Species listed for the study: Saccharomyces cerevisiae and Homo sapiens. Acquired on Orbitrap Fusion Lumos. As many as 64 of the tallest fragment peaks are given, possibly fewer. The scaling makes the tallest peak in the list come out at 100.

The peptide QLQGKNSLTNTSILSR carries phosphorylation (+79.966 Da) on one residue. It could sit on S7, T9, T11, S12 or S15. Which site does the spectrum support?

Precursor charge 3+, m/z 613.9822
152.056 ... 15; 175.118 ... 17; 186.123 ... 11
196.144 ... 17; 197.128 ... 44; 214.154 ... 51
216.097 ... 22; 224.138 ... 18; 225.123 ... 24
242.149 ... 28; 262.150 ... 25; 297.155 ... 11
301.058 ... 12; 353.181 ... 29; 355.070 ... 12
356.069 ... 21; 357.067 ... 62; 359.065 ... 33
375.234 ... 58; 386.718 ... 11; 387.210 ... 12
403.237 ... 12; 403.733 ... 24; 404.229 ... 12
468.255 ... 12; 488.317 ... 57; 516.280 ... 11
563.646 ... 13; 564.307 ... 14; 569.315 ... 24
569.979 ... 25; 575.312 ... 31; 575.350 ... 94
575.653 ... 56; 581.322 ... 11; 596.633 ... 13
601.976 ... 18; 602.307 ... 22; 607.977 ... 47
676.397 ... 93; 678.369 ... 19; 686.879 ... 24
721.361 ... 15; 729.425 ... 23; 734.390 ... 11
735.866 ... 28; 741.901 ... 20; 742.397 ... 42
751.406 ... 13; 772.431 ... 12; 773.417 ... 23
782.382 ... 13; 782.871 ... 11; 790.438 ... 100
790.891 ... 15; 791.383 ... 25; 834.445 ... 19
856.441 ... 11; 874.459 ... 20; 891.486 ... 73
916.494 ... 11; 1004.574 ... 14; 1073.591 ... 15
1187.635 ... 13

Supporting ion data: y8 at 891.486 and y9 at 1004.574. Fit: S7, not T9. Checked against y6 at 676.397, y7 at 790.438 and y8 at 891.486: S7 fits, no fit for T11. The ion evidence from y5 at 575.350, y6 at 676.397 and y7 at 790.438 matches a modified S7 and not a modification on S12. The modification resides on S7; written in full, QLQGKNS(+79.97)LTNTSILSR.

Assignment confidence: 99%
Fragment annotation: y7 (790.438); y5 (575.350); y6 (676.397); y8 (891.486); y3 (375.234); y4 (488.317); a2 (214.154); precursor-H2O+++ (607.977); b3-NH3 (353.181); y13++ (735.866); b2 (242.149); y2 (262.150); y14-NH3++ (791.383); y13-H3PO4++ (686.879); b2-NH3 (225.123); y7-NH3 (773.417); int TN (216.097); y8-NH3 (874.459); b2-H2O (224.138); y1 (175.118); y14-H2O++ (790.891); y10-H3PO4 (1073.591); y9 (1004.574); y11-H3PO4 (1187.635); y7-NH3++ (387.210); y7-H2O (772.431); y7-H2O++ (386.718); y15++ (856.441); precursor-H3PO4+++ (581.322); int GK (186.123)